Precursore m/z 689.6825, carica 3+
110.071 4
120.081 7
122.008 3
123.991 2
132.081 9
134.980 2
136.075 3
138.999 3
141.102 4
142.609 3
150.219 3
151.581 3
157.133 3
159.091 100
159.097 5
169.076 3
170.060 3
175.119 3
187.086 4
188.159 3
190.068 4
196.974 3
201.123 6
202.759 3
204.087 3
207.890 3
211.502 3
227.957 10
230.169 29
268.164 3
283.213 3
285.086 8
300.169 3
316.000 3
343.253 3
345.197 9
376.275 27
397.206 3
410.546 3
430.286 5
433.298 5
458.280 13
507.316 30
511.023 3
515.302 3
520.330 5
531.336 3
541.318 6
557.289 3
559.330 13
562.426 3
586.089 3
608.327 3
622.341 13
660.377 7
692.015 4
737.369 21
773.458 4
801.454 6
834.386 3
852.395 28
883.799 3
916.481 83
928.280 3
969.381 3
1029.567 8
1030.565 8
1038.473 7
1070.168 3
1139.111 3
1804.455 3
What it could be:
#1 [+229.1629]-DLTELDLWDDDMK[+229.1629] (confidence 99%)
Protein match: Ribonucleoside-diphosphate reductase large subunit (RnrL, P48591); Location: 655-667; Taxon: Drosophila melanogaster; Measured neutral mass: 2066.026 Da; Residues whose order the peaks leave open: E4-L5
Annotated peaks:
159.091,Imm-W
230.169,whole tag
300.169,internal LW
345.197,b1
376.275,y1
430.286,a2
458.280,b2
507.316,y2
531.336,a3
541.318,b3-18
559.330,b3
622.341,y3
737.369,y4
773.458,a5
801.454,b5
834.386,y5-18
852.395,y5
916.481,b6
1029.567,b7
1030.565,b7 iso1
1038.473,y6

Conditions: The sample originates from Drosophila melanogaster. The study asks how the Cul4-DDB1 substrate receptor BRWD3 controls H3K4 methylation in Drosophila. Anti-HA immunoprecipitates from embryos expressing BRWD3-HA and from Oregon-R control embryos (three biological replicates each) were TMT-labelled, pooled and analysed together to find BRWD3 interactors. Experimental condition: material: embryos; time: 18-24 h after egg laying; extract: anti-HA immunoprecipitation; mixed conditions: BRWD3-HA IP and Oregon-R control IP, 3 replicates each. The protease used was trypsin. Instrument and fragmentation method: Orbitrap Fusion, HCD.